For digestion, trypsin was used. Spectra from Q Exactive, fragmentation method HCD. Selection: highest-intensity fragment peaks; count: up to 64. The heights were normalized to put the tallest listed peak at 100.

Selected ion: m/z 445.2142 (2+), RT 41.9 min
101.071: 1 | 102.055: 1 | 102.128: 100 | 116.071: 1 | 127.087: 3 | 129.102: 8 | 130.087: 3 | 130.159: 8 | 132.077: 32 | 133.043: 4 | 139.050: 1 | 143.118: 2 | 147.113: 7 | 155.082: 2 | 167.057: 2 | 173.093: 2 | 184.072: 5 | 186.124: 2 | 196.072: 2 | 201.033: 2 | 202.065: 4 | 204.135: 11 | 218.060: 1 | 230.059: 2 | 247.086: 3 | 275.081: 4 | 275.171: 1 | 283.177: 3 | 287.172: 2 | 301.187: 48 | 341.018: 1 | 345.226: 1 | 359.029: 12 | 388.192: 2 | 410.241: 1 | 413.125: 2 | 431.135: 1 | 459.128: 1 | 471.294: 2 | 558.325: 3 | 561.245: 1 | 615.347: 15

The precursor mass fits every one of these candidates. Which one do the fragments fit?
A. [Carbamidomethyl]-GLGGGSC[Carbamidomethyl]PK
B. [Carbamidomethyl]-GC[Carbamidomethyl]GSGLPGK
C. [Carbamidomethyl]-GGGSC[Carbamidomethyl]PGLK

B, which is [Carbamidomethyl]-GC[Carbamidomethyl]GSGLPGK.

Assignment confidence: 90%
Labelled peaks:
| m/z | ion |
|---|---|
| 129.102 | y1-18 |
| 130.087 | y1-17 |
| 133.043 | immonium C(cam) |
| 147.113 | y1 |
| 186.124 | y2-18 |
| 204.135 | y2 |
| 247.086 | a2 |
| 275.081 | b2 |
| 283.177 | y3-18 |
| 301.187 | y3 |
| 388.192 | y8^2 |
| 471.294 | y5 |
| 558.325 | y6 |
| 615.347 | y7 |